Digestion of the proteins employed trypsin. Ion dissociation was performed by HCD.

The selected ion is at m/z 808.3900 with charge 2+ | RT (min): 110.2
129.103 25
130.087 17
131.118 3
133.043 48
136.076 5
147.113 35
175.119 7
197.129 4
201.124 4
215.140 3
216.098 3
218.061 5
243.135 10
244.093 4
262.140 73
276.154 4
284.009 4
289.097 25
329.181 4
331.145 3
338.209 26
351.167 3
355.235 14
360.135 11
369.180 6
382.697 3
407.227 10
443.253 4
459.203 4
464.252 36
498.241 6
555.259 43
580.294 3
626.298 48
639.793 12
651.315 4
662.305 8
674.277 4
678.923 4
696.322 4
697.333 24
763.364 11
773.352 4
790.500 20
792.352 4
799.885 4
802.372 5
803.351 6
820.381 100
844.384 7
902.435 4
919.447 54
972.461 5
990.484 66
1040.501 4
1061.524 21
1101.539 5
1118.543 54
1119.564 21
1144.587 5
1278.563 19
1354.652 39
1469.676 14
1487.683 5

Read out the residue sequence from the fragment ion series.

The precursor at m/z 808.3900, charge 2+, has a neutral mass of 1614.765 Da.

Reading the y ions from the C-terminus, with water plus a proton (19.018) as the start:
y1 147.113: +128.095 = K
y2 262.140: +115.027 = D
y ion 662.305: +400.165 = unidentified residues
y ion 763.364: +101.059 = T
y ion 820.381: +57.017 = G
y ion 919.447: +99.066 = V
y ion 990.484: +71.037 = A
y ion 1061.524: +71.040 = A
y ion 1118.543: +57.019 = G
y ion 1278.563: +160.020 = C(+57.02)
Step from the last y ion to MH+: 337.21 = unidentified residues

From a start of one proton (1.007), the b ions read from the N-terminal end:
b ion 338.209: +337.202 = unidentified residues
b ion 498.241: +160.032 = C(+57.02)
b ion 555.259: +57.018 = G
b ion 626.298: +71.039 = A
b ion 697.333: +71.035 = A
b ion 1354.652: +657.319 = unidentified residues
b ion 1469.676: +115.024 = D
Delta (MH+ - H2O - last b): 128.09 = K

Combined: (337.202 Da)C(+57.02)GAAVGT(400.165 Da)DK. These steps give only the mass of each gap.

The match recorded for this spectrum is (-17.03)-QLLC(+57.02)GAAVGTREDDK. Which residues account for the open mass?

Gap 337.202 -> (-17.03)-QLL (337.200)
Gap 400.165 -> RED (400.171)
The whole peptide comes to 1614.767 Da, against 1614.765 measured.

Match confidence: 99%
What each peak is: y1-H2O at 129.103, y1-NH3 at 130.087, immonium C(cam) at 133.043, y1 at 147.113, a2 at 197.129, internal-C(+57.02)G at 218.061, y2 at 262.140, internal-C(+57.02)GA at 289.097, internal-AVGT at 329.181, internal-LC(+57.02)G at 331.145, b3 at 338.209, y3-NH3 at 360.135, b4 at 498.241, b5 at 555.259, b6 at 626.298, y12++ at 639.793, y5 at 662.305, y13++ at 696.322, b7 at 697.333, y6 at 763.364, prec-NH3++ at 799.885, y7-H2O at 802.372, y7-NH3 at 803.351, y7 at 820.381, y8-NH3 at 902.435, y8 at 919.447, y9-H2O at 972.461, y9 at 990.484, y10 at 1061.524, y11 at 1118.543, y12 at 1278.563, b13 at 1354.652, b14 at 1469.676